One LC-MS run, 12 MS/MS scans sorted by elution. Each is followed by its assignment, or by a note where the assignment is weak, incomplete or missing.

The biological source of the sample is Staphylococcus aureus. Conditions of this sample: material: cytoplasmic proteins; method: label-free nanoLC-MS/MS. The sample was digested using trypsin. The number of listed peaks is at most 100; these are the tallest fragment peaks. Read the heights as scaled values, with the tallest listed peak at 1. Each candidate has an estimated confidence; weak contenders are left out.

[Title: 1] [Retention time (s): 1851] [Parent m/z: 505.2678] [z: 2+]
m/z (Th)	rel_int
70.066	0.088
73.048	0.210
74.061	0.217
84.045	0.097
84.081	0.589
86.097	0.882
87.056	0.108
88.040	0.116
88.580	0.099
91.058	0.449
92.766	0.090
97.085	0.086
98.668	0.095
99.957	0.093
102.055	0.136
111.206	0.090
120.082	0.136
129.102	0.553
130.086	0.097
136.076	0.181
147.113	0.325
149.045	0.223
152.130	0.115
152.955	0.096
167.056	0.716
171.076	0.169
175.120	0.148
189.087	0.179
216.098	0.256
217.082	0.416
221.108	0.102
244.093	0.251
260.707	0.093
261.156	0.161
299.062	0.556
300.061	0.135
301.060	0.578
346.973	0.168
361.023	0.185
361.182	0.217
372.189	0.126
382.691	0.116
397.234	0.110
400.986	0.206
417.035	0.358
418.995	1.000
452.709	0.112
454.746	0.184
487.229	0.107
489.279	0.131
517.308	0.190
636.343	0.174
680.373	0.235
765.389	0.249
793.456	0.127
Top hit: TDLYKQNK (prob. 99%)
Identified fragments: 74.061 a1; 84.045 immonium Q-NH3; 84.081 immonium K-NH3; 86.097 immonium L/I; 87.056 immonium N; 88.040 immonium D; 129.102 y1-H2O; 130.086 y1-NH3; 136.076 immonium Y; 147.113 y1; 189.087 a2; 217.082 b2; 261.156 y2; 372.189 y3-NH3; 397.234 y6^2; 454.746 y7^2; 517.308 y4; 680.373 y5; 793.456 y6
Another precursor seems to contribute: NEEFKGER (2+, m/z 504.74): 175.120 y1; 244.093 b2; 361.182 y3; 489.279 y4; 636.343 y5; 765.389 y6

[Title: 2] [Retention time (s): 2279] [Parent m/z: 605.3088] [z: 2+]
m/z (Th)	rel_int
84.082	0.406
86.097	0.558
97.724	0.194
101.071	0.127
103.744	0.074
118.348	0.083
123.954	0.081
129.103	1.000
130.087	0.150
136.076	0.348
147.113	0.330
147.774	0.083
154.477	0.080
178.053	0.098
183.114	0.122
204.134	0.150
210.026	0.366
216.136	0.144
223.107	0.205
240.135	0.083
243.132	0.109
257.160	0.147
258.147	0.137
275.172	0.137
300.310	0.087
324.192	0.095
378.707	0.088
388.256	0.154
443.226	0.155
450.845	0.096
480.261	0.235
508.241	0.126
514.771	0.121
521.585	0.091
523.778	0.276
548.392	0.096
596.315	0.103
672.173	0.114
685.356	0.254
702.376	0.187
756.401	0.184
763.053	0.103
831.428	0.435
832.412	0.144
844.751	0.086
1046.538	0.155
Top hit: YSKEQADLQK (prob. 99%)
Identified fragments: 84.082 immonium K-NH3; 86.097 immonium L/I; 101.071 immonium Q; 129.103 y1-H2O; 130.087 y1-NH3; 136.076 immonium Y; 147.113 y1; 216.136 int. SK; 223.107 a2; 257.160 y2-H2O; 258.147 y2-NH3; 275.172 y2; 388.256 y3; 480.261 y8^2; 508.241 b4; 514.771 y9-H2O^2; 523.778 y9^2; 685.356 y6-NH3; 702.376 y6; 831.428 y7

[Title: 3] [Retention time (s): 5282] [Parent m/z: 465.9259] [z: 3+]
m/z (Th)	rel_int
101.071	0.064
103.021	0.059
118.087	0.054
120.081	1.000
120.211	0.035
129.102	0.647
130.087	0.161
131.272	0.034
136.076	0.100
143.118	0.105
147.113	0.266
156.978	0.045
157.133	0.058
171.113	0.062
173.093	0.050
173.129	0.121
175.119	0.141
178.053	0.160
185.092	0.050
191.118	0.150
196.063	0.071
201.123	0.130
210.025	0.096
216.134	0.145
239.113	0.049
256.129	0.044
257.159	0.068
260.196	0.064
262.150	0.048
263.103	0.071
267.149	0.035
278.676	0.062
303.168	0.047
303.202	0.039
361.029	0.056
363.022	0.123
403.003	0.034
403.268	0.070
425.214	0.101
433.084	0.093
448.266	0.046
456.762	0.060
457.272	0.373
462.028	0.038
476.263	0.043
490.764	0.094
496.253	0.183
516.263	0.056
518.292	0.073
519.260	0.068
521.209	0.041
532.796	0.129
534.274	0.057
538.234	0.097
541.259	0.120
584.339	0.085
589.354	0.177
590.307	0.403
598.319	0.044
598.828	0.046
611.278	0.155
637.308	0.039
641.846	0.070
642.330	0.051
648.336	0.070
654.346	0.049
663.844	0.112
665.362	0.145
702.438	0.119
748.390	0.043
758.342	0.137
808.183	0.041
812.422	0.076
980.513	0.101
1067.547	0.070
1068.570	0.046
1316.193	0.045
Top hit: LSKSPAFFDKQK (prob. 99%)
Identified fragments: 101.071 immonium Q; 120.081 immonium F; 129.102 y1-H2O; 130.087 y1-NH3; 147.113 y1; 173.129 a2; 201.123 b2; 256.129 int. SPA; 257.159 b5^2; 303.168 int. SKS; 403.268 y3; 490.764 y8^2; 518.292 y4; 534.274 y9^2; 584.339 b6; 598.319 y10^2; 641.846 y11^2; 648.336 y5-NH3; 665.362 y5; 812.422 y6; 980.513 y8; 1067.547 y9

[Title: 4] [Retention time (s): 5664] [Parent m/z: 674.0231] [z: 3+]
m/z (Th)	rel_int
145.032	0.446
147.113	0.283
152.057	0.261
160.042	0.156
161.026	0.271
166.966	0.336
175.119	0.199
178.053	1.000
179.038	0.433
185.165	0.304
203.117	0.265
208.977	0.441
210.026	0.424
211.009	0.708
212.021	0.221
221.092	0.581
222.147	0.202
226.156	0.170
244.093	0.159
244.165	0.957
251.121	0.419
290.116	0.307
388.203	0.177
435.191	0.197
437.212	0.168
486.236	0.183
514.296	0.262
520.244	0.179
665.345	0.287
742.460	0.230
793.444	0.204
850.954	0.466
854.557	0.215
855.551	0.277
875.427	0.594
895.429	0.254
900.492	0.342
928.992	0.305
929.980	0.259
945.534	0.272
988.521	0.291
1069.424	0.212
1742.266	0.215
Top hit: YGVDQNKVKITC[Carbamidomethyl]VEAAPK (prob. 90%)
Identified fragments: 147.113 y1; 221.092 b2; 226.156 y2-H2O; 244.165 y2; 435.191 b4; 793.444 y14^2; 850.954 y15^2; 875.427 y8; 900.492 y16^2; 928.992 y17^2; 988.521 y9

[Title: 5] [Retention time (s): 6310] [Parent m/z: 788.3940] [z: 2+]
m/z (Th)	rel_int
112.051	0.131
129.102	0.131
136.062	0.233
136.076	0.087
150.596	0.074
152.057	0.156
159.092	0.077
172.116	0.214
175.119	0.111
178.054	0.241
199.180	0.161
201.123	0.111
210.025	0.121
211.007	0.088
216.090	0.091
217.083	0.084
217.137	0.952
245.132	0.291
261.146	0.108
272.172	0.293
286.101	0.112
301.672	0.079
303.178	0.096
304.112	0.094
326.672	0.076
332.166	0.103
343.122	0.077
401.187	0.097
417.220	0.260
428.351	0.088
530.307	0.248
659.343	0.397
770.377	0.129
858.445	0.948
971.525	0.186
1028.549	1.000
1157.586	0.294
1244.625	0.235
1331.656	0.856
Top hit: MLSSEGLAQELNQR (prob. 99%)
Identified fragments: 175.119 y1; 201.123 int. LS; 217.083 int. SE; 217.137 a2; 245.132 b2; 286.101 int. SSE-H2O; 303.178 y2; 304.112 int. SSE; 332.166 b3; 401.187 b4-H2O; 417.220 y3; 530.307 y4; 659.343 y5; 770.377 y6-NH3; 858.445 y7; 971.525 y8; 1028.549 y9; 1157.586 y10; 1244.625 y11; 1331.656 y12

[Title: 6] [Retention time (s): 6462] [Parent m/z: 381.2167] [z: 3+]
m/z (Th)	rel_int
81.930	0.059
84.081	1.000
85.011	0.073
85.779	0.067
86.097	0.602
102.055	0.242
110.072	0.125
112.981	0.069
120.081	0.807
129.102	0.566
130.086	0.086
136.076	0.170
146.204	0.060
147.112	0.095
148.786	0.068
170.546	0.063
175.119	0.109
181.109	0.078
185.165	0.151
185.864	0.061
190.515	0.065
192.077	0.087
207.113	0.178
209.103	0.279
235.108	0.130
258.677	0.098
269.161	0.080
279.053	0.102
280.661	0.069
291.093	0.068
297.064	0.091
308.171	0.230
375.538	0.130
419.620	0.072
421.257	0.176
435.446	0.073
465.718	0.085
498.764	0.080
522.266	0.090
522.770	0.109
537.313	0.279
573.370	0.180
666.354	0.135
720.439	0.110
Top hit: KAYLESFRK (prob. 90%)
Identified fragments: 84.081 immonium K-NH3; 86.097 immonium L/I; 102.055 immonium E; 120.081 immonium F; 129.102 y1-H2O; 130.086 y1-NH3; 136.076 immonium Y; 147.112 y1; 269.161 y4^2; 375.538 precursor-NH3^3; 498.764 y8-NH3^2; 537.313 y4; 666.354 y5

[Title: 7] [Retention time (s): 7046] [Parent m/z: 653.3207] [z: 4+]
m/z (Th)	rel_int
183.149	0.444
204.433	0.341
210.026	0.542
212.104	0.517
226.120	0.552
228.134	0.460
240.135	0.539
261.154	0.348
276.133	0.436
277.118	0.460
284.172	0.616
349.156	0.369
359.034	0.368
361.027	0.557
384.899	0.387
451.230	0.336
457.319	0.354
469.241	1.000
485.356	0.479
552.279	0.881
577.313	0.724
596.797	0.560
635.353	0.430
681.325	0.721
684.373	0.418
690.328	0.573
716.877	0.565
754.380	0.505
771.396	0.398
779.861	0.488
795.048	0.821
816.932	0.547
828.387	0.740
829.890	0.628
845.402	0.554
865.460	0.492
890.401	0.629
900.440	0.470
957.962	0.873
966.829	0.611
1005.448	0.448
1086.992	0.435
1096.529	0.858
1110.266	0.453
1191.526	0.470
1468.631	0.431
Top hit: GGLPNKEPQIQEKWDAEDQYHK (prob. 90%)
Identified fragments: 228.134 b3; 284.172 y2; 469.241 int. PNKE; 690.328 y5; 779.861 y12-H2O^2; 795.048 y19^3; 845.402 y13^2; 890.401 y7; 957.962 y15^2; 1191.526 y9

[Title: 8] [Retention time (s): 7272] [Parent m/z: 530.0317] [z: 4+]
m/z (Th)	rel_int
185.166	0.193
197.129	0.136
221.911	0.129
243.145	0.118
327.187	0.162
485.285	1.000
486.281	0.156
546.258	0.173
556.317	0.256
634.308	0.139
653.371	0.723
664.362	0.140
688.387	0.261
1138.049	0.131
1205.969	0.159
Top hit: YNKLQEHAIVMHPAPVNR (prob. 60%); else anything else (prob. 40%)
Identified fragments: 197.129 int. PV; 243.145 y4^2; 327.187 y6^2; 485.285 y4; 556.317 y5; 653.371 y6

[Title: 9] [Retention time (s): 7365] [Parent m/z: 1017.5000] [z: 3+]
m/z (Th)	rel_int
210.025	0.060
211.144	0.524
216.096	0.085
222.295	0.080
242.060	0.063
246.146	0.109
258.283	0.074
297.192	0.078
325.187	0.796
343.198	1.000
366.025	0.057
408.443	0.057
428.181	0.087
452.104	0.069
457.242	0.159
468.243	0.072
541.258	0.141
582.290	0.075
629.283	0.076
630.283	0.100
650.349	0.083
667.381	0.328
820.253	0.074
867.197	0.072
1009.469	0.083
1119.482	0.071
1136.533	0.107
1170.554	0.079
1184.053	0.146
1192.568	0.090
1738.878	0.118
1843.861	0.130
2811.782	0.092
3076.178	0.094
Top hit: NTSSSGIQTEEKPQIENPSNELPLNPLN (prob. 60%); else anything else (prob. 40%)
Identified fragments: 211.144 int. LP; 216.096 b2; 246.146 y2; 325.187 y3-H2O; 343.198 y3; 428.181 int. ENPS; 457.242 y4; 468.243 int. PQIE; 582.290 int. PQIEN; 650.349 y6-NH3; 667.381 y6; 1184.053 b22-NH3^2; 1192.568 b22^2; 1843.861 b17

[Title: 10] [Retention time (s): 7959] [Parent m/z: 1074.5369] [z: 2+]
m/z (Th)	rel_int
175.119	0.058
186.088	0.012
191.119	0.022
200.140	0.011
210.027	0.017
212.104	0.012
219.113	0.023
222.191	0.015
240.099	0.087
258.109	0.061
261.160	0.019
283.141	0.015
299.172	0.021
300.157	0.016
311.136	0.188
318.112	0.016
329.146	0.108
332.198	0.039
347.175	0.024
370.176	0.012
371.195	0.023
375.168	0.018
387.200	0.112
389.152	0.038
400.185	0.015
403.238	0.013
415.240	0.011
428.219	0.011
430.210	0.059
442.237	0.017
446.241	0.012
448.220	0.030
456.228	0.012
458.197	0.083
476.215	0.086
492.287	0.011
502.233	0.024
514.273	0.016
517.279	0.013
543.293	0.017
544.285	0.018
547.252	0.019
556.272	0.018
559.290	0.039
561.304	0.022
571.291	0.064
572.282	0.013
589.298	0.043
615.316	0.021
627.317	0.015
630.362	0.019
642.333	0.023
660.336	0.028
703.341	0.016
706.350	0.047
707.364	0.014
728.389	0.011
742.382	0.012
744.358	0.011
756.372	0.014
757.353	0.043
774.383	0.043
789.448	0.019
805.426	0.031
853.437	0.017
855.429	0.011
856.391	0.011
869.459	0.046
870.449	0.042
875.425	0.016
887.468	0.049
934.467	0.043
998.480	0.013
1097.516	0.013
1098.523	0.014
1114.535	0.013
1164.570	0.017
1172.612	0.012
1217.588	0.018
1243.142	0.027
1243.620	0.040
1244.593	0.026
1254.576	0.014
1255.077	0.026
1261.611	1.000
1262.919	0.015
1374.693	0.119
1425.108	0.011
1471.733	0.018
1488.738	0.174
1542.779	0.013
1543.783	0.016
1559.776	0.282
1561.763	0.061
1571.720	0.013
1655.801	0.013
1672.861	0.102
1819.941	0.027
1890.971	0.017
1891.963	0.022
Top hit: EQAFIANIPTEEVFTAPDR (prob. 99%)
Identified fragments: 175.119 y1; 186.088 int. AN; 191.119 int. AF-CO; 219.113 int. AF; 240.099 b2-H2O; 258.109 b2; 261.160 int. FI; 299.172 int. IAN; 311.136 b3-H2O; 329.146 b3; 332.198 int. AFI; 347.175 int. QAF; 370.176 y3-NH3; 387.200 y3; 403.238 int. AFIA; 446.241 int. FIAN; 448.220 a4; 476.215 b4; 559.290 y5; 561.304 a5; 571.291 b5-H2O; 572.282 b5-NH3; 589.298 b5; 642.333 b6-H2O; 660.336 b6; 706.350 y6; 756.372 b7-H2O; 757.353 b7-NH3; 774.383 b7; 805.426 y7; 869.459 b8-H2O; 870.449 b8-NH3; 887.468 b8; 934.467 y8; 1164.570 y10; 1244.593 y11-NH3; 1261.611 y11; 1374.693 y12; 1488.738 y13; 1559.776 y14; 1672.861 y15; 1819.941 y16; 1890.971 y17; 1891.963 y17 isotope

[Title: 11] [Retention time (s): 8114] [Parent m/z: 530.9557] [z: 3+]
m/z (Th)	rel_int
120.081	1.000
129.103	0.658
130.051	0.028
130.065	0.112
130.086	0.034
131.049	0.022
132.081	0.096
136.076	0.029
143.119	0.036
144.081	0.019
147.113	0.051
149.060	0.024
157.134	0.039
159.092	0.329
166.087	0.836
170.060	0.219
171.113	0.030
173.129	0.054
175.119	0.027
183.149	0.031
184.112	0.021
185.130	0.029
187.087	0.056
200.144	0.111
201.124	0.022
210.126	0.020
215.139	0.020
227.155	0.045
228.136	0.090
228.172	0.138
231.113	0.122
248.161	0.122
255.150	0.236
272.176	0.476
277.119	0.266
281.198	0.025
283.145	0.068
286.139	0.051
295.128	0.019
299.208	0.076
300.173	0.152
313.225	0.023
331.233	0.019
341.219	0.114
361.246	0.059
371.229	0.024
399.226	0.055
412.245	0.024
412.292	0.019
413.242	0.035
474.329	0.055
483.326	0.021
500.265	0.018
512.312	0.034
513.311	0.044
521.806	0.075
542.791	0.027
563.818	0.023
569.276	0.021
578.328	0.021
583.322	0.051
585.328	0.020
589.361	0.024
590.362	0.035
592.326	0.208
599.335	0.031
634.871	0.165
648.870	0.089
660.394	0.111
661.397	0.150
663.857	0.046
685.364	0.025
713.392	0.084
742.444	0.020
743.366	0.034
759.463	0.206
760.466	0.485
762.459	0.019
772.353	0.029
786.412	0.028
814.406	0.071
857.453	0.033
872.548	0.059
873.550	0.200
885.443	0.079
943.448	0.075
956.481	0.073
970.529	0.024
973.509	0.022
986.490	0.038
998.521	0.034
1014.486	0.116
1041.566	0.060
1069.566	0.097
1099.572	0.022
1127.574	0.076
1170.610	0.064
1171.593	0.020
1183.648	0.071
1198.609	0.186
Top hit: VKALAEAARESGLEF (prob. 70%); else VKALADAARETGLEF (prob. 25%)
More than one peptide fits the precursor and some of the fragments.
Identified fragments (best match): 120.081 immonium F; 166.087 y1; 228.172 b2; 277.119 y2-H2O; 281.198 b3-H2O; 295.128 y2; 299.208 b3; 313.225 int. KAL; 412.292 b4; 483.326 b5; 563.818 b11^2; 583.322 b12-H2O^2; 592.326 b12^2; 648.870 b13^2; 713.392 b14^2; 1183.648 b12

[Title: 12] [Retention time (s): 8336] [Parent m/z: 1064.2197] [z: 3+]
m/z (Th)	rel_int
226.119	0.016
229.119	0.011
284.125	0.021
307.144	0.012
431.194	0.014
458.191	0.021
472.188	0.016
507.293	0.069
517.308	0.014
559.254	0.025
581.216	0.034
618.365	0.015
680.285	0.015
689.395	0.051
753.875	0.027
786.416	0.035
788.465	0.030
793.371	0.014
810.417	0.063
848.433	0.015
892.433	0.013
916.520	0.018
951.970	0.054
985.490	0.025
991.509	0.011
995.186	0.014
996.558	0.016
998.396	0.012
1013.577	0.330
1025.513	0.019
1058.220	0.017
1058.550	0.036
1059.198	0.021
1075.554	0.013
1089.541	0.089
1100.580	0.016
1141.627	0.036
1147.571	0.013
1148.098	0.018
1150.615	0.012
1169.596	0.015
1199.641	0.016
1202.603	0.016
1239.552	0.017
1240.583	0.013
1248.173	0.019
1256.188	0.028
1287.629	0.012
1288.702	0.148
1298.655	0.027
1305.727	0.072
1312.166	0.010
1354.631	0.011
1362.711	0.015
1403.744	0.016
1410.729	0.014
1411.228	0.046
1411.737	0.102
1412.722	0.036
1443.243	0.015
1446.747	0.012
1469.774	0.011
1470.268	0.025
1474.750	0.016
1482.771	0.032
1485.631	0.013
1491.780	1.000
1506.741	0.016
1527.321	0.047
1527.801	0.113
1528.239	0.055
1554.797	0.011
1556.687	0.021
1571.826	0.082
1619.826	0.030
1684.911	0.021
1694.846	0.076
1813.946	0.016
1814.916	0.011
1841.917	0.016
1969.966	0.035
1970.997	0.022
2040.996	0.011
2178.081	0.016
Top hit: HAPC[Carbamidomethyl]DVLVVRTEELPADFQPQVATTQLR (prob. 99%)
Identified fragments: 226.119 int. QP; 284.125 int. PAD; 431.194 int. PADF; 472.188 int. PC[Carbamidomethyl]DV; 507.293 y9^2; 517.308 y4; 559.254 int. PADFQ; 581.216 b5; 618.365 y5; 680.285 b6; 689.395 y6; 753.875 b13^2; 786.416 y14^2; 788.465 y7; 793.371 b7; 810.417 b14^2; 892.433 b8; 916.520 y8; 951.970 b17^2; 991.509 b9; 996.558 y9-NH3; 1013.577 y9; 1025.513 b18^2; 1058.220 precursor-H2O^3; 1058.550 precursor-NH3^3; 1089.541 b19^2; 1100.580 y19^2; 1141.627 y10; 1199.641 y21^2; 1256.188 y22^2; 1288.702 y11; 1305.727 y23^2; 1403.744 y12; 1443.243 y25^2; 1474.750 y13; 1482.771 y26-H2O^2; 1491.780 y26^2; 1506.741 b13; 1554.797 y14-NH3; 1571.826 y14; 1619.826 b14; 1684.911 y15; 1813.946 y16; 2178.081 b19